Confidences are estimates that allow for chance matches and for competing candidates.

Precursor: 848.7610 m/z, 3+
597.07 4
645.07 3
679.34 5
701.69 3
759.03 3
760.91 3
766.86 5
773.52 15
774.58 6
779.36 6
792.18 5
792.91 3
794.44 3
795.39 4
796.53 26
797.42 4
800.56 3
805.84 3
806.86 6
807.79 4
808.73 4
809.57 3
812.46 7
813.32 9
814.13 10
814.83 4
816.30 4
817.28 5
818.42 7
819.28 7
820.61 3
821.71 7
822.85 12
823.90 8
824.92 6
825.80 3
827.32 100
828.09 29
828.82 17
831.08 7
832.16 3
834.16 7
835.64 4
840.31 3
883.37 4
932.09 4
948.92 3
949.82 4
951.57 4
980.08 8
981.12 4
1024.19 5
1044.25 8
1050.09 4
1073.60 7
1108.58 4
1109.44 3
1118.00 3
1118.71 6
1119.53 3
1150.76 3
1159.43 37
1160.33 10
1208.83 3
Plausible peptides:
1. (cam)-AVTEQGHELSNEERNLLSVAYK (prob. 80%)
2. other (prob. 20%)
Measured neutral mass: 2543.261 Da
Peak labels: 773.52 [y20 3+]; 980.08 [y17 2+]; 1044.25 [y18 2+]; 1159.43 [y20 2+]

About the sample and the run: Protein digestion was performed with trypsin. Fragmentation technique: CID. MS2 resolution: low (0.5 m/z tolerance).